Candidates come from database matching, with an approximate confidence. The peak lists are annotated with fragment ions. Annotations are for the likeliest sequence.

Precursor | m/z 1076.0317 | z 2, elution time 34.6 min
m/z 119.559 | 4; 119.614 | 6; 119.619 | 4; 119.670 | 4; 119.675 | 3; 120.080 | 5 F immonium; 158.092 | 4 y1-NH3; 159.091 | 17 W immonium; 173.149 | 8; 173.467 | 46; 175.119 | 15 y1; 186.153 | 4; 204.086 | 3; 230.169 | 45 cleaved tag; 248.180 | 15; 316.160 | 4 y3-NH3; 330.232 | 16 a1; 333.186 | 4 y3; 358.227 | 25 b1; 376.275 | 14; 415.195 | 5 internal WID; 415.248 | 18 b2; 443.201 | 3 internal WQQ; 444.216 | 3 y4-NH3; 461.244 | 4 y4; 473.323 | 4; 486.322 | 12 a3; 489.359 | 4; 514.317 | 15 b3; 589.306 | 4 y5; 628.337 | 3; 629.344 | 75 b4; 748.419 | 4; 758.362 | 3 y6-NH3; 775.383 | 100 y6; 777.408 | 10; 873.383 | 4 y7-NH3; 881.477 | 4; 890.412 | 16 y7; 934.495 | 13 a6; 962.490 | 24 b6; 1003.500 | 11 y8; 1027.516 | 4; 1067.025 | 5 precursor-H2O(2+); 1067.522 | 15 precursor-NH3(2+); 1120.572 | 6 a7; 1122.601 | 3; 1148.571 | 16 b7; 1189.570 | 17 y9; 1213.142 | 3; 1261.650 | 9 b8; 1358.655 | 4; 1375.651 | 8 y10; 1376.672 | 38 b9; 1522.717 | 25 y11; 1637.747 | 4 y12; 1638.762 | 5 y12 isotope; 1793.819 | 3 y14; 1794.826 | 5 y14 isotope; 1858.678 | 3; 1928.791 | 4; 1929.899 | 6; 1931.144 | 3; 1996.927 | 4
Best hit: [+229.1629]-QGVDFWWIDWQQGTR (confident)
Formula: C98[13C]4H140N25[15N]O26
Error: -2.2 ppm
Share of listed intensity explained: 77%
Source protein: alpha-glucosidase (CTHT_0031850, G0S4V9)
Position in protein: 334-348
Taxon: Chaetomium thermophilum
Measured neutral mass: 2150.049 Da

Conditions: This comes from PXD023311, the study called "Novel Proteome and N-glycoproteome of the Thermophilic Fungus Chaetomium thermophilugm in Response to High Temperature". Taxonomy: Thermochaetoides thermophila. Conditions of this sample: strain: CGMCC 3.17990; material: mycelium; medium: CCM medium; time: 3 days growth; temperature: 30, 50 and 55 °C mixed in one TMT set; fraction: 14. Enzyme: trypsin. MS2 spectra: HCD, acquired on Q Exactive Plus.